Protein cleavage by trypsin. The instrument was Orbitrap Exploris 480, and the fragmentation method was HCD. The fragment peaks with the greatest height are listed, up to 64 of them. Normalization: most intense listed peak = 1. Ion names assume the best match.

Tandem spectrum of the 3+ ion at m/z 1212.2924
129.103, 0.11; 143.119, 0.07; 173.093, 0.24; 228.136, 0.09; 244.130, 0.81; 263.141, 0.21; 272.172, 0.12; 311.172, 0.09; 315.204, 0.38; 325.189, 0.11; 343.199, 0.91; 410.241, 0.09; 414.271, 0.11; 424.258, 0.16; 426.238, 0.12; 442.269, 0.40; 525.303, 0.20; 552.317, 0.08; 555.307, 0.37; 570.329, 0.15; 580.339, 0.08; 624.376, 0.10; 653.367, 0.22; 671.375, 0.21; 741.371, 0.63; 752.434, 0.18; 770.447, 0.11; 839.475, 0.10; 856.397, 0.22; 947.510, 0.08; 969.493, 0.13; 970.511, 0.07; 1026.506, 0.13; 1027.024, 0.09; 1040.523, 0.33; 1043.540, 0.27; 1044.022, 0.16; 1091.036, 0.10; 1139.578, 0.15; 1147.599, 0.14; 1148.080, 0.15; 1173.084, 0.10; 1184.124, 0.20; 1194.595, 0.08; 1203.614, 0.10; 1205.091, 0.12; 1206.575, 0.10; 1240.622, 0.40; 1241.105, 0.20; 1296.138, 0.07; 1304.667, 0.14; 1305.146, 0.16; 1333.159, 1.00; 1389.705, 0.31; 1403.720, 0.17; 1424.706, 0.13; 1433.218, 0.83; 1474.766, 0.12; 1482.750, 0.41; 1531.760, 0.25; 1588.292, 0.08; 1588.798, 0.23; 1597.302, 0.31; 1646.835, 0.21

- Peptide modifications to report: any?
  None to report.

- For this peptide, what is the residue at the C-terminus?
  R (arginine).

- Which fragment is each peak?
  - 272.172: y2
- 555.307: y4
- 741.371: y6
- 856.397: y7
- 969.493: y8
- 1040.523: y9
- 1139.578: y10
- 1240.622: y11
- 1403.720: y12
- 1531.760: y14
- 1026.506: y18²⁺
- 1091.036: y19²⁺
- 1205.091: y21²⁺
- 1333.159: y24²⁺
- 1389.705: y25²⁺
- 1433.218: y26²⁺
- 1482.750: y27²⁺
- 1597.302: y29²⁺
- 1646.835: y30²⁺
- 173.093: b2
- 244.130: b3
- 343.199: b4
- 442.269: b5
- 570.329: b6
- 671.375: b7
- 770.447: b8
- 1296.138: y23-NH3²⁺
- 1424.706: y26-NH3²⁺
- 1588.292: y29-H2O²⁺
- 1588.798: y29-NH3²⁺
- 325.189: b4-H2O
- 424.258: b5-H2O
- 552.317: b6-H2O
- 653.367: b7-H2O
- 752.434: b8-H2O
- 839.475: b9-H2O
- 1043.540: b20-H2O²⁺
- 315.204: a4
- 414.271: a5
- 228.136: int VQ

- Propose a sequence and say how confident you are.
  - TAAVVQTVSLGQADIETYQKGAYTVAIDGEPWPR [very high, 99%]

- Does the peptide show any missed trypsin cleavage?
  Total missed: 1 (after K20).